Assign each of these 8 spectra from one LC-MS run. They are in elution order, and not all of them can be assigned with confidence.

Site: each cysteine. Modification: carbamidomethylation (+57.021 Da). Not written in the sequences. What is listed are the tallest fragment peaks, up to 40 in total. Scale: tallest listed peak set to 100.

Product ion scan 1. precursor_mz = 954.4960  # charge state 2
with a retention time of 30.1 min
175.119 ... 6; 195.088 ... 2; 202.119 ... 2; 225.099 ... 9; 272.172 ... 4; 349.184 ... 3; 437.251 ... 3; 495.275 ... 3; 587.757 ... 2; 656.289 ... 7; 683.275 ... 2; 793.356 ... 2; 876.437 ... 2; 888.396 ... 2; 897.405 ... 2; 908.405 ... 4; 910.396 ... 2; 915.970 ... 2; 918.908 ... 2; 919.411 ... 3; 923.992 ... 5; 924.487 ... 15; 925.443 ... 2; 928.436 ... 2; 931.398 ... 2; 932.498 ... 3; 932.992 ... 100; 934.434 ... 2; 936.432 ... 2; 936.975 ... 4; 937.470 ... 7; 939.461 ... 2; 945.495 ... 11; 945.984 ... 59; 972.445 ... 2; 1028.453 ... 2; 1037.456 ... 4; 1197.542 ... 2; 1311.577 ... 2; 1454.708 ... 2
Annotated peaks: y1 +R = 175.12; y2 +P = 272.17; b2 +HS = 225.10; b4 +LV = 437.25; y14-NH3 = 1454.71; b9-H2O = 876.44; p-H2O^2 = 945.50; p-NH3^2 = 945.98
Proposed peptide: HSLVGQGQSSGPR(cit)TSRPR
Match confidence: 30%
Not ruled out: HSLVGQGQSSGPRTSR(cit)PR - 20%
Positional isomers that this scan does not fully resolve.
Observed mass: 1906.977 Da

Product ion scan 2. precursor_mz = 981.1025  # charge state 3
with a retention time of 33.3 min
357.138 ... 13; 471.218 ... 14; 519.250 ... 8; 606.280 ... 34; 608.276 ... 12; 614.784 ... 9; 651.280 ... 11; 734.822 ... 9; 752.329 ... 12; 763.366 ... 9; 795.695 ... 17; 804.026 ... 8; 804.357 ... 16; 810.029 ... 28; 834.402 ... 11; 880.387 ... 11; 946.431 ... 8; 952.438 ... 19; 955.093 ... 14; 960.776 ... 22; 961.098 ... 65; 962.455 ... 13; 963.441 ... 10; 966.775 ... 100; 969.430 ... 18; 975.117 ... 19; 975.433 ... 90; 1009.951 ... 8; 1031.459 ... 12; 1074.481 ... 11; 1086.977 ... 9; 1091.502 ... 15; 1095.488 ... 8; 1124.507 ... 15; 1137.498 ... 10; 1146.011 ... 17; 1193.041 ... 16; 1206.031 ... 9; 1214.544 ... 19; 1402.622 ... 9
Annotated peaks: y20-H2O^2 = 1124.51; p-H2O^3 = 975.12; p-NH3^3 = 975.43
Proposed peptide: AAFGQGSGPIMLDEVQCTGTEASLADCK(fo)
Match confidence: 25%
Not ruled out: CMQVGGNANATAFFRQHGCTANDANTK - 15%
Observed mass: 2940.286 Da

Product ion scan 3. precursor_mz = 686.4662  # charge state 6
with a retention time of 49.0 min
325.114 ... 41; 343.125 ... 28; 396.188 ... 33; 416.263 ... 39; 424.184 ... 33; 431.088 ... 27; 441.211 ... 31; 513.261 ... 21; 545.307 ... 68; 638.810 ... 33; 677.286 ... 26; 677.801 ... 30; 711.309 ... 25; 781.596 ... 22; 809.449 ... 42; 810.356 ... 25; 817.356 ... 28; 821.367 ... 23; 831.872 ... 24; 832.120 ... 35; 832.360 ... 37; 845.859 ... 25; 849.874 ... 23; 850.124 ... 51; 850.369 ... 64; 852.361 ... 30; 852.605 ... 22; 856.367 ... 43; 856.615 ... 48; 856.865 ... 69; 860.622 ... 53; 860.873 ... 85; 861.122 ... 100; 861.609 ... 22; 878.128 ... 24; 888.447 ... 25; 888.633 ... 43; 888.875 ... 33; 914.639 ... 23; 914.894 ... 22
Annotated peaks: y3 +QLR = 416.26; y4 +E = 545.31; y8 = 888.45; y9^2 +H = 513.26; b4-NH3 = 343.13; b5-H2O = 441.21
Proposed peptide: QGSSVSQDSDSEGHSEDSERWSGSASRN(deam)HHGSAQEQLR as its M+1 isotope
Match confidence: 35%
Not ruled out: QGSSVSQDSDSEGHSEDSERWSGSASRNHHGSAQEQLR as its M+2 isotope - 10%; QGSSVSQ(deam)DSDSEGHSEDSERWSGSASRNHHGSAQEQLR as its M+1 isotope - 5%; Q(deam)GSSVSQDSDSEGHSEDSERWSGSASRNHHGSAQEQLR as its M+1 isotope - 5%
The extra dalton could be deamidation or an isotope peak.
Observed mass: 4112.754 Da (M+1 peak)

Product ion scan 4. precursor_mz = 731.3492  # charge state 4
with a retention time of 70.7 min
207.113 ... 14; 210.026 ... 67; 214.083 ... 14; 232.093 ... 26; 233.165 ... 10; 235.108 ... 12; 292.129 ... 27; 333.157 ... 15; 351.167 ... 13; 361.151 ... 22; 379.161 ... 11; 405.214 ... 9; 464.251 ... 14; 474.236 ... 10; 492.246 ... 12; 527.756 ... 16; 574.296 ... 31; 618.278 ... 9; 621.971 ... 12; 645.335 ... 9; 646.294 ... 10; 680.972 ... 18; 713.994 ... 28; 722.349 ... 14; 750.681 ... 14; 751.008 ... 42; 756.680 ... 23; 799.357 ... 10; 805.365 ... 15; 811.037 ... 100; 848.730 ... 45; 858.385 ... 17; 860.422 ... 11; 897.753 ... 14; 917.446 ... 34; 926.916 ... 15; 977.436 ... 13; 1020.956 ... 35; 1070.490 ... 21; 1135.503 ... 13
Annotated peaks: y6 = 574.30; b3 +SGS = 232.09; b4 +F = 379.16; b5 +L = 492.25; b3-H2O = 214.08; b4-H2O = 361.15; b5-H2O = 474.24; a4 = 351.17; a5 = 464.25
Proposed peptide: SGSFLYQVSTHEQSESAHGRTGPSTGGR as its M+2 isotope
Match confidence: 60%
Observed mass: 2921.368 Da (M+2 peak)

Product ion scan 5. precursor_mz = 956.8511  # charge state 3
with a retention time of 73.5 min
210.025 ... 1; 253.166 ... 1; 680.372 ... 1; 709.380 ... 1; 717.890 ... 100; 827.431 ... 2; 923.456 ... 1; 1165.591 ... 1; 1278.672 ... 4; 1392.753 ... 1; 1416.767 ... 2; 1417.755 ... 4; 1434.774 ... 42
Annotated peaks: nothing assigned
Proposed peptide: no peptide assigned
Observed mass: 2867.531 Da

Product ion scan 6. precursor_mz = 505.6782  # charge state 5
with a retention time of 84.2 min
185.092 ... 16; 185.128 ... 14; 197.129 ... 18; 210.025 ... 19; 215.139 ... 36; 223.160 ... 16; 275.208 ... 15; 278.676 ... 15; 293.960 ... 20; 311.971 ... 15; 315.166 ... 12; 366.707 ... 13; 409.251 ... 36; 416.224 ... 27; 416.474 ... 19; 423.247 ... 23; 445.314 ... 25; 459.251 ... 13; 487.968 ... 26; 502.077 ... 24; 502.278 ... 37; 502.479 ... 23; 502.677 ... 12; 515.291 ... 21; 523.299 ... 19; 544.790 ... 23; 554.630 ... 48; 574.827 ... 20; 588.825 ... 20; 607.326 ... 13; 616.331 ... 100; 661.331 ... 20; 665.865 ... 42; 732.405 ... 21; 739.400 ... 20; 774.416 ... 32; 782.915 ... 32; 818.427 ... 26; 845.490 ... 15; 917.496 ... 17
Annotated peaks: nothing assigned
Proposed peptide: none found
Observed mass: 2523.355 Da

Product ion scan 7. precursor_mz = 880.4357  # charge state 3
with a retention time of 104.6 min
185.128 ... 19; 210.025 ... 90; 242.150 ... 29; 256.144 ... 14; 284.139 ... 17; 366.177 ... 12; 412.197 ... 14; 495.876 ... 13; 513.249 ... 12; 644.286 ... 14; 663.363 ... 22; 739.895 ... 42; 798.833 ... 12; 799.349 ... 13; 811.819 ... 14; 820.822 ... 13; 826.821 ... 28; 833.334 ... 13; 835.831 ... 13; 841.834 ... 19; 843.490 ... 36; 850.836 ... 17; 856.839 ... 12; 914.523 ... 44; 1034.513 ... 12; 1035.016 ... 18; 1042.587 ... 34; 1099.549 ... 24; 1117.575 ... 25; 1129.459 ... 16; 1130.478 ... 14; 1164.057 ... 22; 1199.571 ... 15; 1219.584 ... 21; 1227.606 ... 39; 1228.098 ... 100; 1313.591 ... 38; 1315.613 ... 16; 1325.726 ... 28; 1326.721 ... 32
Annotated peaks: y7 = 843.49; y8 +A = 914.52; y9 +Q = 1042.59; y11 +PW = 1325.73; y11^2 = 663.36; y17^2 = 1035.02; y18^2 +E = 1099.55; y19^2 +E = 1164.06; y20^2 +A = 1199.57; y21^2 +G = 1228.10; b2 +AI = 185.13; b3 +G = 242.15; b14^2 = 799.35; y21-NH3^2 = 1219.58; internal-PW-CO = 256.14; internal-PW = 284.14; internal-QPW = 412.20; y11+i = 1326.72
Proposed peptide: AIGAEECRPN(deam)SQPWQAGLFHLTR
Match confidence: 45%
Not ruled out: AIGAEECRPNSQ(deam)PWQAGLFHLTR - 15%; AIGAEECR(cit)PNSQPWQAGLFHLTR - 15%; AIGAEECRPNSQPWQAGLFHLTR as its M+1 isotope - 10%
Observed mass: 2638.285 Da

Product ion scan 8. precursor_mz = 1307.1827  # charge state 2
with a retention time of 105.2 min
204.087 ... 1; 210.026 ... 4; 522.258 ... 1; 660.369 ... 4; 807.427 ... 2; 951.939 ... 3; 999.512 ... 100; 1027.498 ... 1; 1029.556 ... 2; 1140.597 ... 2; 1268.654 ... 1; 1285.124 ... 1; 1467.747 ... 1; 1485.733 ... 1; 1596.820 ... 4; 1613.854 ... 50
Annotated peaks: nothing assigned
Proposed peptide: no peptide assigned
Observed mass: 2612.351 Da

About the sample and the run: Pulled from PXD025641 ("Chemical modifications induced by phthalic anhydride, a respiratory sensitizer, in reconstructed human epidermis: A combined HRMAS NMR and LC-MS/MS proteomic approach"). Sample organism: Homo sapiens. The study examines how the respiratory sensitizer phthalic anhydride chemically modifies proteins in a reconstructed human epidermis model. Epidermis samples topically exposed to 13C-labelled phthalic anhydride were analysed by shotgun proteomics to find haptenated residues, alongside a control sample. Sample conditions: material: reconstructed human epidermis. Cleaved with trypsin. Tandem mass spectra were obtained on Q Exactive HF.